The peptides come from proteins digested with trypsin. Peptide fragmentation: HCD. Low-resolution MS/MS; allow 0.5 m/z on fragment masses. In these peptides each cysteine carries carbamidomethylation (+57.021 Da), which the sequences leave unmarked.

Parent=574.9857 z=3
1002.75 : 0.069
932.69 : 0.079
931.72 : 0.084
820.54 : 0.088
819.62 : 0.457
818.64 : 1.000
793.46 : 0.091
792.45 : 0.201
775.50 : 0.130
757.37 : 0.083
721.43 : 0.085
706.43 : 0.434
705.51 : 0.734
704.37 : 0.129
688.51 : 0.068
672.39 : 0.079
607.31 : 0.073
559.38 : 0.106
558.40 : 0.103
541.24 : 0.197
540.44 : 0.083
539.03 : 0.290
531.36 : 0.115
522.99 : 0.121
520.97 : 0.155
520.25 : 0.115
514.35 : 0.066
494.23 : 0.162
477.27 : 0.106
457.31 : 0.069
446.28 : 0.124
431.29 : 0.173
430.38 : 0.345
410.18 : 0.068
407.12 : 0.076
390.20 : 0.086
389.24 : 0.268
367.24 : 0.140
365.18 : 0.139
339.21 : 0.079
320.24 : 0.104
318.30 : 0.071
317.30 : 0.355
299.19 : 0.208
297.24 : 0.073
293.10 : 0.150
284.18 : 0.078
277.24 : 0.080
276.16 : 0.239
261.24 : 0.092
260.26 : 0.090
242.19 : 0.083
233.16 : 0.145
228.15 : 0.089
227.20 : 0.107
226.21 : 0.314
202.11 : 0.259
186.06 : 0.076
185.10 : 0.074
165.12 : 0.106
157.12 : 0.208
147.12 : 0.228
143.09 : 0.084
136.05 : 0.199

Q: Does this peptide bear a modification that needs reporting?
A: No modification to report.

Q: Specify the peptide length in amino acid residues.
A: 15 residues in total.

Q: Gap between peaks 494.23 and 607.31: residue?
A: The match is leucine or isoleucine (L/I): gap 113.08, residue mass 113.08.

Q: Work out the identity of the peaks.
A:
* 818.64 = y14++ or y7
* 705.51 = y6
* 706.43 = y6 isotope
* 317.30 = y3
* 430.38 = y4
* 202.11 = b2
* 147.12 = y1
* 792.45 = b7
* 136.05 = imm Y
* 494.23 = b4
* 365.18 = b3
* 477.27 = b4-NH3
* 558.40 = y5
* 793.46 = b7 isotope
* 260.26 = y2
* 721.43 = b6
* 931.72 = y8
* 540.44 = y5-H2O
* 185.10 = b2-NH3
* 607.31 = b5
* 1002.75 = y9
* 688.51 = y6-NH3
* 410.18 = y7++

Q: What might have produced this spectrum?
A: SNYELNAILFQLGIK (confident)

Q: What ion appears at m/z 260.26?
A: The signal at m/z 260.26 is annotated y2: the last 2 residues (IK), charge 1+.